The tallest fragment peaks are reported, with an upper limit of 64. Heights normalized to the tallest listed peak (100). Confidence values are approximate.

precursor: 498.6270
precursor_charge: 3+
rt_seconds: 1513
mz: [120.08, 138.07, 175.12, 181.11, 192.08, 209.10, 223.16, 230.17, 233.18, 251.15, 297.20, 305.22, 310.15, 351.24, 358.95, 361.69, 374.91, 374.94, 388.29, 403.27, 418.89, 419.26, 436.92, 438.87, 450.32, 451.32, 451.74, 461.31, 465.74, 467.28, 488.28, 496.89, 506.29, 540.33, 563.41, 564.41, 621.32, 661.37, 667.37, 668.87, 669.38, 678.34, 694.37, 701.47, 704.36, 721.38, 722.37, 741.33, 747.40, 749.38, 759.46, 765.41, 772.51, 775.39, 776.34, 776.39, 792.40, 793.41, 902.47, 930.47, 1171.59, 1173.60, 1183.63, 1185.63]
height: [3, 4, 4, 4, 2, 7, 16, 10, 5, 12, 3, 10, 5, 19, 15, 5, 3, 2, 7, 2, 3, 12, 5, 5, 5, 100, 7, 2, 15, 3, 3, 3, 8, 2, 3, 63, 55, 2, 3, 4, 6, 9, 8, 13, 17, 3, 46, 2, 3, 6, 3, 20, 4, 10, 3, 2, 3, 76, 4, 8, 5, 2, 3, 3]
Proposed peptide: (tmtpro)-NSDTAHIK(tmtpro)
Posterior probability: 0.99
Calculated monoisotopic mass: 1492.8495 Da; Matched intensity: 77%; Backbone bonds with an ion: 7 of 7; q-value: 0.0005; Source protein: AT-rich interactive domain-containing protein 4B (Arid4b, A2CG63); Protein positions: 689-696; Protein's organism: Mus musculus; Measured neutral mass: 1492.859 Da; Stretches of unproven order: none
Peak labels:
  451.32 y(1)
  793.41 b(5)
  564.41 y(2)
  621.32 b(3)
  722.37 b(4)
  765.41 a(5)
  351.24 y(3)++
  704.36 b(4)-H2O
  223.16 int. HI-CO
  465.74 b(6)++
  701.47 y(3)
  419.26 b(1)
  251.15 int. HI
  775.39 b(5)-H2O
  305.22 cleaved tag
  930.47 b(6)
  694.37 a(4)
  506.29 b(2)
  209.10 int. AH
  310.15 int. TAH
  772.51 y(4)
  181.11 int. AH-CO
  902.47 a(6)
  488.28 b(2)-H2O
  776.39 b(5)-NH3

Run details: The sample analysed here came from Mus musculus. The study examines how protein solubility in mouse cerebellum changes with age, profiling soluble and insoluble (insolubilome) tissue fractions. Samples were pooled in one 18-plex TMT set, and each run is one basic pH reverse phase fraction of that pooled mix. Protein digestion was performed with trypsin. Acquisition details: instrument Orbitrap Exploris 480, fragmentation HCD.